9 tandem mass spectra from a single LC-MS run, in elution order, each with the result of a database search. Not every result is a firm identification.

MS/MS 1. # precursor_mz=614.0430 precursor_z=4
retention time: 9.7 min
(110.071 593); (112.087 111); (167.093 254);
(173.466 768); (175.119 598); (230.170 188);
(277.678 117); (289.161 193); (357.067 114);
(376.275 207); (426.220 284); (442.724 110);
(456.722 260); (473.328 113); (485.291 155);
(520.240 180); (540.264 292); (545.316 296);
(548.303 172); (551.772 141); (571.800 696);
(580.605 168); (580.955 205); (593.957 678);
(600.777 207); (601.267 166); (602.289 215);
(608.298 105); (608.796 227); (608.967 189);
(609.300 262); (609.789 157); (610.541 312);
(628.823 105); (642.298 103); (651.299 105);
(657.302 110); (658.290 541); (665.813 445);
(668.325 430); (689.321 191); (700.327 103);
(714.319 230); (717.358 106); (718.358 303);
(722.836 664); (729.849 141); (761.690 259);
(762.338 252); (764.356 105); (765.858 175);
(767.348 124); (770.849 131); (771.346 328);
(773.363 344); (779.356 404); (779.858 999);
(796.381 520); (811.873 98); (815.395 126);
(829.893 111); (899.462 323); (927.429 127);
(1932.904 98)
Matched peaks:
110.07  imm. H
112.09  imm. R-NH3
175.12  y1+
230.17  tag ion
289.16  y2+
426.22  y3+
540.26  y4+
545.32  b3+
551.77  b8++
608.80  b9++
609.30  b9++ iso1
609.79  precursor-NH3++++
651.30  y5-NH3+
657.30  b10-NH3++
665.81  b10++
668.33  y5+
714.32  b11-NH3++
717.36  b5+
722.84  b11++
770.85  b12-H2O++
771.35  b12-NH3++
779.36  y6-NH3+
779.86  b12++
796.38  y6+
Suggested sequence: [TMT6plex]-SLDGDRN[Deamidated]NNNNNVQQNHNR
Est. probability: 0.45
Alternative assignments: [TMT6plex]-SLDGDRNN[Deamidated]NNNNVQQNHNR - 0.40; [TMT6plex]-SLDGDRNNNN[Deamidated]NNVQQNHNR - 0.05
The peaks do not settle the modification site.
From protein: J domain-containing protein (CTHT_0070140, G0SHI5); Precursor neutral mass: 2452.143 Da

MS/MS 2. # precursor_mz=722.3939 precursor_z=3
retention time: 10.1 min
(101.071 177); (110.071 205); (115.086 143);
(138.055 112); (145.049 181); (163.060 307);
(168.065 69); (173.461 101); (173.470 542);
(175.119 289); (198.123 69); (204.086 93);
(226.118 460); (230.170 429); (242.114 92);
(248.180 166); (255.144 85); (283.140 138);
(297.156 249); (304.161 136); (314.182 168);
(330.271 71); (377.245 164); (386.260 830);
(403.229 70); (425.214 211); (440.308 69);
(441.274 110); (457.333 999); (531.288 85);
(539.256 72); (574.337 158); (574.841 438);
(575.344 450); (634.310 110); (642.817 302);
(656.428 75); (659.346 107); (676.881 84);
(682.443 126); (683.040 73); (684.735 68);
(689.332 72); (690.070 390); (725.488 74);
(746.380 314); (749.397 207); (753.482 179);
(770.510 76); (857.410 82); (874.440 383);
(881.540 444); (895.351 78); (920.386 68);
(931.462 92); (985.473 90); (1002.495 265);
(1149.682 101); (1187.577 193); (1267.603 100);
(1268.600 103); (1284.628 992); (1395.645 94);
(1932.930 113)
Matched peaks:
101.07  imm. Q
175.12  y1+
198.12  internal PQ-CO
226.12  internal PQ
230.17  tag ion
283.14  internal QPG
297.16  internal PQA
304.16  y2+
377.25  b5++
403.23  y3+
425.21  internal PQAQ
440.31  b2-NH3+
441.27  b6++
457.33  b2+
531.29  y4+
539.26  internal PGQQQ
634.31  y11-NH3++
642.82  y11++
659.35  y5+
682.44  b4+
725.49  a5+
746.38  y6+
753.48  b5+
857.41  y7-NH3+
874.44  y7+
881.54  b6+
985.47  y8-NH3+
1002.50  y8+
1187.58  y10+
1267.60  y11-NH3+
1268.60  y11-NH3+ iso1
1284.63  y11+
Suggested sequence: VK[TMT6plex]PQAQPGQQQSQQVER
Est. probability: 0.99
Alternative assignments: none in contention
Chemical formula: C88[13C]4H154N29[15N]O30; From protein: D-arabinitol dehydrogenase-like protein (CTHT_0013330, G0S1E7); Precursor neutral mass: 2164.160 Da

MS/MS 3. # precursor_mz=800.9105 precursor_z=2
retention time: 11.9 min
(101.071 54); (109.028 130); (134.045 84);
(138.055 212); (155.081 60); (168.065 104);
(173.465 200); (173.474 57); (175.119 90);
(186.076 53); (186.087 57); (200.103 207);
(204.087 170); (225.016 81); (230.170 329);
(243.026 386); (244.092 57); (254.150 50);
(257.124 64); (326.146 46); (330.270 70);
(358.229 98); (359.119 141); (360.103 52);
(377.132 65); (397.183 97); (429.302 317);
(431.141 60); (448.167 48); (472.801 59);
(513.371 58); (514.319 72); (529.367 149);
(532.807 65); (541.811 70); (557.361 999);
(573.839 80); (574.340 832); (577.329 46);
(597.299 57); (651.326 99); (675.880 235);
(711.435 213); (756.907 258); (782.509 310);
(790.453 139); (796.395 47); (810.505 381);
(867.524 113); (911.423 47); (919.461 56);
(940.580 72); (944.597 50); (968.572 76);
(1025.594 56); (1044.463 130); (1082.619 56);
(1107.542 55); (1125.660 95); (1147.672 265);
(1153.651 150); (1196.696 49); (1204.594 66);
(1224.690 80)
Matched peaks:
101.07  imm. Q
134.05  y1+
186.09  internal GGA
200.10  internal GAA
230.17  tag ion
254.15  internal PGV
257.12  internal GGAA
330.27  a1+
359.12  y3-H2O+
360.10  y3-NH3+
377.13  y3+
429.30  b2+
431.14  y4-NH3+
448.17  y4+
529.37  a3+
532.81  b10-H2O++
541.81  b10++
557.36  b3+
577.33  b11++
711.44  b5+
782.51  a6+
810.51  b6+
867.52  b7+
940.58  a8+
968.57  b8+
1025.59  b9+
1044.46  y12+
1082.62  b10+
1125.66  a11+
1153.65  b11+
1196.70  a12+
1224.69  b12+
Suggested sequence: K[TMT6plex]AQPGVGTGGAAQDD
Est. probability: 0.98
Alternative assignments: none in contention
Chemical formula: C63[13C]4H110N19[15N]O25; From protein: T-complex protein 1 subunit gamma (CTHT_0002430, G0RZC0); Precursor neutral mass: 1599.806 Da

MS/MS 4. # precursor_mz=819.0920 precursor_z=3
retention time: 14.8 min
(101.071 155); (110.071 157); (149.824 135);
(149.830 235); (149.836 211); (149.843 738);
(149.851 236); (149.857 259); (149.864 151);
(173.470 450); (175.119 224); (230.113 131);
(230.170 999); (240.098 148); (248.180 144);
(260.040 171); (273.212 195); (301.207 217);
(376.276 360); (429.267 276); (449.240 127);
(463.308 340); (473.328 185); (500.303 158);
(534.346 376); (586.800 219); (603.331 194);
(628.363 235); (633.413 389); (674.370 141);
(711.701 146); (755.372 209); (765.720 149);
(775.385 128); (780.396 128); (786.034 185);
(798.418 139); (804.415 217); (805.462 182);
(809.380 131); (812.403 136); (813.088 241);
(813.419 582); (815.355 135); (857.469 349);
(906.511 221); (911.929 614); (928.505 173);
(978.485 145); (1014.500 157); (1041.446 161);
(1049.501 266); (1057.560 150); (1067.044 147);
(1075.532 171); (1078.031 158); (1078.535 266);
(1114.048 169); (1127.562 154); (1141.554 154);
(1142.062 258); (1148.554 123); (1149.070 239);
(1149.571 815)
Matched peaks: no ion series assigned
Suggested sequence: no confident match
Precursor neutral mass: 2454.254 Da

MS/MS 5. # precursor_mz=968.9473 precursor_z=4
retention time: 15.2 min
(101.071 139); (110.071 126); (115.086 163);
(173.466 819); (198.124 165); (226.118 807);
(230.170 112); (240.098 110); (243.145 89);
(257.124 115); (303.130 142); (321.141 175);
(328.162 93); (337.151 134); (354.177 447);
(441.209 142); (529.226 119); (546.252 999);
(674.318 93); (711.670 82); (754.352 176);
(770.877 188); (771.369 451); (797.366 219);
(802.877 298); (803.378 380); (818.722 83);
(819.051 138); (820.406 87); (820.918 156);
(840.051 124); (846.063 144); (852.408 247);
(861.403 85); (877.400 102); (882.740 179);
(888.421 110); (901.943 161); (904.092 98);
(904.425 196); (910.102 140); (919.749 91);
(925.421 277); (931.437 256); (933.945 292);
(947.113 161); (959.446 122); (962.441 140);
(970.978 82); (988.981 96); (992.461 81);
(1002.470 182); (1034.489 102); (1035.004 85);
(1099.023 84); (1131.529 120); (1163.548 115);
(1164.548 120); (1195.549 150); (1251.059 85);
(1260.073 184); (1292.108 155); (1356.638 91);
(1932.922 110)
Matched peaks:
101.07  imm. Q
110.07  imm. H
230.17  tag ion
303.13  y3-H2O+
321.14  y3+
328.16  internal QQA
354.18  internal QPQ
441.21  internal PQQS
529.23  y5-NH3+
546.25  y5+
674.32  y6+
754.35  b14+++
771.37  y7+
797.37  b15+++
802.88  b9++
803.38  b9++ iso1
840.05  b16+++
852.41  b10++
882.74  b17+++
925.42  b18+++
933.95  b11++
1002.47  b12++
1034.49  b21+++
1195.55  b15++
1251.06  b16-NH3++
Suggested sequence: [TMT6plex]-HK[TMT6plex]M[Oxidation]EC[Carbamidomethyl]EEADVYHQEEQQQQAQPQPQQSS via the M+1 peak
Est. probability: 0.60
Alternative assignments: [TMT6plex]-HK[TMT6plex]M[Oxidation]EC[Carbamidomethyl]EEADVYHQEEQ[Deamidated]QQQAQPQPQQSS - 0.15
Precursor neutral mass: 3871.760 Da (M+1 peak)

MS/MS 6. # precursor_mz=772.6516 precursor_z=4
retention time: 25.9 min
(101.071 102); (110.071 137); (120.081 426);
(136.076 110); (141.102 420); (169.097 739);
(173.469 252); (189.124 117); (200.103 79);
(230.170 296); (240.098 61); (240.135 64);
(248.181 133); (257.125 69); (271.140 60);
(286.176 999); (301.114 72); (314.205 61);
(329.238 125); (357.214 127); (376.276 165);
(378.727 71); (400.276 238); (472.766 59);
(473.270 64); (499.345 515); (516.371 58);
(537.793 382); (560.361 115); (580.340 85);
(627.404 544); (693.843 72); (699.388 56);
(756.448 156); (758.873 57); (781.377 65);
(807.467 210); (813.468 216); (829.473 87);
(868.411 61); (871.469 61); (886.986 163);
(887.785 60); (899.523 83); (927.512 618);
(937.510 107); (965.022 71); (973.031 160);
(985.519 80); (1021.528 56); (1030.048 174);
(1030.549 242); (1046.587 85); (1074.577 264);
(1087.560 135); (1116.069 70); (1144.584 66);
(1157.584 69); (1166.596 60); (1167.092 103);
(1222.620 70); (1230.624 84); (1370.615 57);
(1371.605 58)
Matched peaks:
101.07  imm. Q
120.08  imm. F
141.10  internal AP-CO
169.10  internal AP
189.12  y2+
200.10  internal QA
230.17  tag ion
240.14  internal AAP
257.13  internal QQ
271.14  internal QAA
286.18  y3+
301.11  internal EGN
329.24  b1+
357.21  y4+
400.28  b2+
499.35  b3+
627.40  b4+
699.39  internal PEK[TMT6plex]D
756.45  b5+
813.47  b6+
829.47  b11++
871.47  internal PEK[TMT6plex]DTA
886.99  b12++
927.51  b7+
937.51  b13++
973.03  b14++
1021.53  b15-H2O++
1030.55  b15++
1046.59  a8+
1074.58  b8+
1087.56  b16++
1116.07  b17++
1157.58  b18-H2O++
1166.60  b18++
1167.09  b18++ iso1
1230.62  b19++
Suggested sequence: [TMT6plex]-VAVQEGNFPEK[TMT6plex]DTAN[Deamidated]NGTQQAAAPAV via the M+1 peak
Est. probability: 0.65
Alternative assignments: [TMT6plex]-VAVQEGNFPEK[TMT6plex]DTANN[Deamidated]GTQQ[Deamidated]AAAPAV - 0.15
From protein: Uncharacterized protein (CTHT_0013550, G0S1G8); Precursor neutral mass: 3086.577 Da (M+1 peak)

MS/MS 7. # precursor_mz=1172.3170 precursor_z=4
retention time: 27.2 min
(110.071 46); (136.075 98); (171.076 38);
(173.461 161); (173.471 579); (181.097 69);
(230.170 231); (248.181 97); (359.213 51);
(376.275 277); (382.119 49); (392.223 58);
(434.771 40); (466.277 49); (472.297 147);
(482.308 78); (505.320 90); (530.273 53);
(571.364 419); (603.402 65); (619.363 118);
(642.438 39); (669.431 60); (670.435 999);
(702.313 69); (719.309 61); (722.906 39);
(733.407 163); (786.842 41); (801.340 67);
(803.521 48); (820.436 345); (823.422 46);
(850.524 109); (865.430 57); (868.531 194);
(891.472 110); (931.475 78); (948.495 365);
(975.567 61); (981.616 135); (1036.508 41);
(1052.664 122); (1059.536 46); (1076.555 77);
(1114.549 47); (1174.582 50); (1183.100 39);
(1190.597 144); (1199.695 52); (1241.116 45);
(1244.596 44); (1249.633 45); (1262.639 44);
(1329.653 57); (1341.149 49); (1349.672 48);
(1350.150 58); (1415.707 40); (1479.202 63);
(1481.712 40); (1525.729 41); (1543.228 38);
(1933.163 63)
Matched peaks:
230.17  tag ion
359.21  b1+
376.28  y1+
472.30  b2+
505.32  y2+
530.27  y8-NH3++
571.36  b3+
619.36  y3+
642.44  a4+
670.44  b4+
733.41  y4+
820.44  y5+
850.52  b6-H2O+
868.53  b6+
891.47  y6+
931.48  y7-NH3+
948.50  y7+
981.62  b7+
1052.66  b8+
1059.54  y8-NH3+
1076.56  y8+
1183.10  y19-H2O++
1190.60  y9+
1199.70  b9+
1241.12  y20-NH3++
1244.60  y10-NH3+
1249.63  y20++
1341.15  y22-NH3++
1349.67  y22++
1543.23  y25++
Suggested sequence: [TMT6plex]-EIVVPTLAM[Oxidation]GDDNEEEEADTK[TMT6plex]AESSTSTANQGASNNEK[TMT6plex] via the M+1 peak
Est. probability: 0.75
Alternative assignments: [TMT6plex]-EIVVPTLAM[Oxidation]GDDN[Deamidated]EEEEADTK[TMT6plex]AESSTSTANQGASNNEK[TMT6plex] - 0.20
A deamidated peptide is hard to tell from a heavier isotope of the unmodified one.
From protein: TUG ubiquitin-like domain-containing protein (CTHT_0054180, G0SBN2); Precursor neutral mass: 4685.239 Da (M+1 peak)

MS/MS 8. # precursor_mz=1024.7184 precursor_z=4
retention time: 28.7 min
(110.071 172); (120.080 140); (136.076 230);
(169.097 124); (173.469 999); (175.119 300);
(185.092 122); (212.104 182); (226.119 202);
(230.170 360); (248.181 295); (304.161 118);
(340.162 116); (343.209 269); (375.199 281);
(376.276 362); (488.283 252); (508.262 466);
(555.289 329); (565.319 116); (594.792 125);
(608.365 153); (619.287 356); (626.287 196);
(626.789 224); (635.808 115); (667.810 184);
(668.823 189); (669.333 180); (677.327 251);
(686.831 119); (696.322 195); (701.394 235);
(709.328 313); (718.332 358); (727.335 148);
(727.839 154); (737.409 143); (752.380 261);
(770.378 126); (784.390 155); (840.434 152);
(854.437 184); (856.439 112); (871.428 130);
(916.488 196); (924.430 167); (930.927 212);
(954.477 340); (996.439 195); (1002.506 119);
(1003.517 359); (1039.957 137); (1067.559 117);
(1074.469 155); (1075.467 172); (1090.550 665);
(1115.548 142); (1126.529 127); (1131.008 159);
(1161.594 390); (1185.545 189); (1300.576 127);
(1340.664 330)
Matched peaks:
110.07  imm. H
120.08  imm. F
136.08  imm. Y
175.12  y1+
230.17  tag ion
304.16  y2+
340.16  internal PNQ
375.20  y3+
488.28  y4+
508.26  b2+
701.39  y6+
752.38  b4+
770.38  y15-H2O++
916.49  y8+
924.43  b6+
930.93  b16++
996.44  b17++
1003.52  y9+
1039.96  b18++
1074.47  b19-H2O++
1090.55  y10+
1131.01  b20-H2O++
1161.59  y11+
Suggested sequence: [TMT6plex]-YDPFGDQNAAAAGSHEMSSLGN[Deamidated]SGPNQASSSQNVLAER via the M+1 peak
Est. probability: 0.45
Alternative assignments: [TMT6plex]-YDPFGDQNAAAAGSHEMSSLGNSGPN[Deamidated]QASSSQNVLAER via the M+1 peak - 0.20; [TMT6plex]-YDPFGDQNAAAAGSHEMSSLGN[Deamidated]SGPN[Deamidated]QASSSQNVLAER - 0.10; [TMT6plex]-YDPFGDQNAAAAGSHEMSSLGN[Deamidated]SGPNQ[Deamidated]ASSSQNVLAER - 0.05
From protein: t-SNARE coiled-coil homology domain-containing protein (CTHT_0048070, G0SAW9); Precursor neutral mass: 4094.844 Da (M+1 peak)

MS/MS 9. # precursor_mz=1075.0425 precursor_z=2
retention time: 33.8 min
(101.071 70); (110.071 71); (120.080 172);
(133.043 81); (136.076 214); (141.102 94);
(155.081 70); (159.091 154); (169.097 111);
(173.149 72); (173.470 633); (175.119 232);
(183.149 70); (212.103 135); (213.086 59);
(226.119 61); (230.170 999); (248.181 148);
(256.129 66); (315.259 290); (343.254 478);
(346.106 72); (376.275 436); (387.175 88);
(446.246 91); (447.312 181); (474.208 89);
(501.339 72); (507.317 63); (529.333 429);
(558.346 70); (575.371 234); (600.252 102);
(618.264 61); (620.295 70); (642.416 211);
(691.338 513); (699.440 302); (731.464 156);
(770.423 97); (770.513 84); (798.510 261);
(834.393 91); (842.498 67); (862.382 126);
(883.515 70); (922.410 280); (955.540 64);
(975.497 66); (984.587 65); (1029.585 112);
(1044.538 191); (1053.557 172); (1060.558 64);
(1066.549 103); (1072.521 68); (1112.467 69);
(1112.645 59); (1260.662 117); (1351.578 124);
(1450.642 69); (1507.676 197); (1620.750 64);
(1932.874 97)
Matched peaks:
101.07  imm. Q
159.09  imm. W
175.12  y1+
230.17  tag ion
315.26  a1+
343.25  b1+
501.34  a2+
529.33  b2+
620.30  y5+
642.42  b3+
691.34  y6+
699.44  b4+
770.51  a5+
798.51  b5+
984.59  b6+
1112.65  b7+
Suggested sequence: [TMT6plex]-IWLGVWQDNN[Deamidated]ATTNER via the M+2 peak
Est. probability: 0.85
Alternative assignments: none in contention
Chemical formula: C92[13C]4H144N25[15N]O30; From protein: glucan endo-1,3-beta-D-glucosidase (CTHT_0003990, G0RZS2); Precursor neutral mass: 2148.070 Da (M+2 peak)

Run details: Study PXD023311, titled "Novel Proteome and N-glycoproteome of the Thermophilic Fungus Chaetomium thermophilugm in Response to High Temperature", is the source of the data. The sample originates from Thermochaetoides thermophila. Experimental condition: strain: CGMCC 3.17990; material: mycelium; medium: CCM medium; time: 3 days growth; temperature: 30, 50 and 55 °C mixed in one TMT set; fraction: 1. Proteolysis was carried out with trypsin. Setup: Q Exactive Plus, HCD.